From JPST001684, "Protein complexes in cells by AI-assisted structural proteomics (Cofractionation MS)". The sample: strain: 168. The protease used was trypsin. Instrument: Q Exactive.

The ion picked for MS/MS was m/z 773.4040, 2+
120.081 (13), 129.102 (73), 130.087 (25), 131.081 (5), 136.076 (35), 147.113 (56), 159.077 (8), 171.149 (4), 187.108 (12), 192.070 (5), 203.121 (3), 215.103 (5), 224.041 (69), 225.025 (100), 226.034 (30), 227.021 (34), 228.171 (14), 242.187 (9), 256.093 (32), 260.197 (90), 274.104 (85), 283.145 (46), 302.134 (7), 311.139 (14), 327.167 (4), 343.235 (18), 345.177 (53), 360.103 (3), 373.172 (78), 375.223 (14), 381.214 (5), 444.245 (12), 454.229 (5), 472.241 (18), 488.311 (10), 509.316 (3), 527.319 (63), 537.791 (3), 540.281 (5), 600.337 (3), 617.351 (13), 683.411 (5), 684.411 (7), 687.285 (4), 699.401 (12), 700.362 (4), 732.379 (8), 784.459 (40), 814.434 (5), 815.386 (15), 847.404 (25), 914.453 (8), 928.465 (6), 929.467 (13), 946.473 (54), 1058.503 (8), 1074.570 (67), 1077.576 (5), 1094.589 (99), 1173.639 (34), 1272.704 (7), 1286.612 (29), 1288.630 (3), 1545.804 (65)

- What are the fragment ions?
  y1 147.11 | y2 260.20 | y3 375.22 | y4 488.31 | y5 617.35 | y6 732.38 | y7 847.40 | y8 946.47 | y9 1074.57 | y9^2 537.79 | y10 1173.64 | y11 1272.70 | b2 159.08 | b3 274.10 | b4 373.17 | b5 472.24 | b6 600.34 | b7 699.40 | b8 814.43 | b9 929.47 | b10 1058.50 | b12 1286.61 | y1-H2O 129.10 | y1-NH3 130.09 | y2-H2O 242.19 | y8-H2O 928.47 | b3-H2O 256.09 | b5-H2O 454.23 | a2 131.08 | a4 345.18 | a5 444.25 | p 1545.80 | internal-DV-CO 187.11 | internal-DV 215.10 | internal-VK 228.17 | internal-SDV 302.13 | internal-DDE 360.10

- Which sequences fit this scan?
  ASDVVKVDDELDLK (prob. 99%)

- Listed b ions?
  b2, b3, b4, b5, b6, b7, b8, b9, b10 and b12.